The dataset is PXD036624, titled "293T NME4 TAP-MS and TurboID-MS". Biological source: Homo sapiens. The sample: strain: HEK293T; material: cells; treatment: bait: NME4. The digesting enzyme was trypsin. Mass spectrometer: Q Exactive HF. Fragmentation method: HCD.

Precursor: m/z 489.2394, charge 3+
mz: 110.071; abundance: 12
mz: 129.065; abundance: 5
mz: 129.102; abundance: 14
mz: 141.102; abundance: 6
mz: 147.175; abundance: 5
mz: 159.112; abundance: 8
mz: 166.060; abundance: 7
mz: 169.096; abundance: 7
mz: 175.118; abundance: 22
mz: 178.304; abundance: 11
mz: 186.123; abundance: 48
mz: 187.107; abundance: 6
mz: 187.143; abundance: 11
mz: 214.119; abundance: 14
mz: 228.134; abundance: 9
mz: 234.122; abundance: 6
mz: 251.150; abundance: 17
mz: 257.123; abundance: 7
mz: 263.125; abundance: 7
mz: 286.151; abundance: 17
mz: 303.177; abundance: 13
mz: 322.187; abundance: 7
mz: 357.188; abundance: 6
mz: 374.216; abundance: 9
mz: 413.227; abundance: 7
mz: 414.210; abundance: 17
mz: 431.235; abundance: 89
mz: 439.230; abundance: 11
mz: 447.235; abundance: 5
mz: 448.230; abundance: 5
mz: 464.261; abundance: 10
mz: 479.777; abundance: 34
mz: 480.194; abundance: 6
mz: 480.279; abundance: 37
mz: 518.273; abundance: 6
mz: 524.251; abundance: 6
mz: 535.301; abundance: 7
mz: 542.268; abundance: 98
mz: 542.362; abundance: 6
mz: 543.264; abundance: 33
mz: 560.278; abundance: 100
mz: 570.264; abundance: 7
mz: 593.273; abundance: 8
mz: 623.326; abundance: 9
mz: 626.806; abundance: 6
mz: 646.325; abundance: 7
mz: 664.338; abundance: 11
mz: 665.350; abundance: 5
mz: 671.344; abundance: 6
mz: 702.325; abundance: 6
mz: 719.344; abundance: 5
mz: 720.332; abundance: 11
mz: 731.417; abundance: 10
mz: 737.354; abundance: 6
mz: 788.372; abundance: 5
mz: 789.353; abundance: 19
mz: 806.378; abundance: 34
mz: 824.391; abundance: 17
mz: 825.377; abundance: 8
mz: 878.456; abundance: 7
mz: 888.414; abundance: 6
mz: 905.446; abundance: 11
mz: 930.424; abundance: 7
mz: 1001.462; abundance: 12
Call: no reliable match
Neutral mass: 1464.696 Da